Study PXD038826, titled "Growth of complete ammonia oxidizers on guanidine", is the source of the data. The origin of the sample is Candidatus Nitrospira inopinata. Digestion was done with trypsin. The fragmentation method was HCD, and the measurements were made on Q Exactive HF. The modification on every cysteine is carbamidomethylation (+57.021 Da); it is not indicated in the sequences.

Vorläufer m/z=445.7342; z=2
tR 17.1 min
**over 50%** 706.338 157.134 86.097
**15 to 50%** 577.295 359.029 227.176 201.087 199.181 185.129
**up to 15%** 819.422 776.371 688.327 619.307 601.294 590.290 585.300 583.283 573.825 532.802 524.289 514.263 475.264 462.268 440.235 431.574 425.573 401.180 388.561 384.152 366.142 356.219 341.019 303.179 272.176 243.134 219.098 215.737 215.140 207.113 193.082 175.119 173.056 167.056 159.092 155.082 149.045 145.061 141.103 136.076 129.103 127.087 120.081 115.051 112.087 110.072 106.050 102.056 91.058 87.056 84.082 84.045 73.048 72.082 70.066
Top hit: ALEDRLSS
Assignment confidence: almost certain, 99%
Could also be: none found
Mods: none
Elemental formula: C36H63N11O15
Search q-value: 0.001
Precursor neutral mass: 889.454 Da
Stretches of unproven order: none
Ion assignments:
106.050	y(1)+
193.082	y(2)+
462.268	y(4)+
577.295	y(5)+
706.338	y(6)+
819.422	y(7)+
185.129	b(2)+
585.300	b(5)+
688.327	y(6)-H2O+
157.134	a(2)+
215.140	internal LE-CO
243.134	internal LE
401.180	internal EDR
514.263	internal LEDR
84.045	imm E-H2O
86.097	imm L/I
102.056	imm E
112.087	imm R-NH3